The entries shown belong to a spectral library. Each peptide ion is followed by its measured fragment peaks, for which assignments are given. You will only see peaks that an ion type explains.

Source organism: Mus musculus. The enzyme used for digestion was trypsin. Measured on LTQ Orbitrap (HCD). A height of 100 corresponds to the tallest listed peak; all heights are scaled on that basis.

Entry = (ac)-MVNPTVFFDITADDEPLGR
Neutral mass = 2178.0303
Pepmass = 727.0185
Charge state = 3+
# mz|int|Annotation
120.0808|57|imm(F)
146.0625|10|a1
171.1118|11|internal-LG
174.0573|9|b1
175.1189|28|y1
181.0977|26|internal-PT-H2O
183.1487|11|internal-PL-CO
199.1070|15|internal-PT
201.1225|10|internal-TV
211.1431|8|internal-PL
214.1185|38|internal-VN
227.1030|9|internal-EP
232.1397|13|y2
245.1296|23|a2
263.1016|11|internal-FD
273.1261|21|b2
280.1664|27|internal-PTV-H2O
298.1753|21|internal-PTV
387.1684|9|b3
410.1730|20|internal-FFD
425.2504|24|y4-NH3
442.2769|100|y4
445.2446|9|internal-PTVF
553.3096|19|y5-H2O
567.2591|12|b5-H2O
571.3210|70|y5
666.3288|13|b6-H2O
686.3478|47|y6
707.3384|23|internal-PTVFFD
801.3751|60|y7
872.4083|53|y8
973.4620|56|y9
1086.5439|14|y10
1201.5707|14|y11
1348.6432|11|y12
1495.7046|12|y13
Probability: 99%

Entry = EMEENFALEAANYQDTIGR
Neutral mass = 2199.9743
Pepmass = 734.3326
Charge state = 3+
# mz|int|Annotation
120.0809|29|imm(F)
136.0759|49|imm(Y)
158.0917|9|y1-NH3
175.1192|39|y1
186.0870|11|internal-AN
201.0870|11|internal-EA
215.1127|14|y2-NH3
215.1382|12|internal-TI
232.1404|42|y2
233.0948|28|a2
241.0814|21|internal-EE-H2O
243.0809|19|b2-H2O
243.1341|27|internal-LE
244.0928|17|internal-EN
259.0919|22|internal-EE
261.0901|18|b2
262.1190|18|internal-NF
292.1281|11|internal-YQ
314.1717|16|internal-ALE
333.1568|17|internal-NFA
345.2251|20|y3
355.1238|22|internal-EEN-H2O
372.1220|23|b3-H2O
373.1384|23|internal-EEN
390.1343|15|b3
391.1640|11|internal-ENF
446.2729|100|y4
501.1662|12|b4-H2O
543.2881|9|y5-H2O
561.2989|79|y5
615.2108|16|b5-H2O
633.2155|11|b5
671.3537|12|y6-H2O
672.3331|31|y6-NH3
689.3589|91|y6
762.2774|62|b6-H2O
780.2878|22|b6
833.3195|16|b7-H2O
834.2911|19|b7-NH3
851.3251|24|b7
852.4293|69|y7
949.4418|36|y8-NH3
964.4140|9|b8
966.4637|88|y8
1020.4738|22|y9-NH3
1037.5007|58|y9
1091.5129|18|y10-NH3
1108.5394|48|y10
1237.5868|27|y11
1350.6682|13|y12
Probability: 99%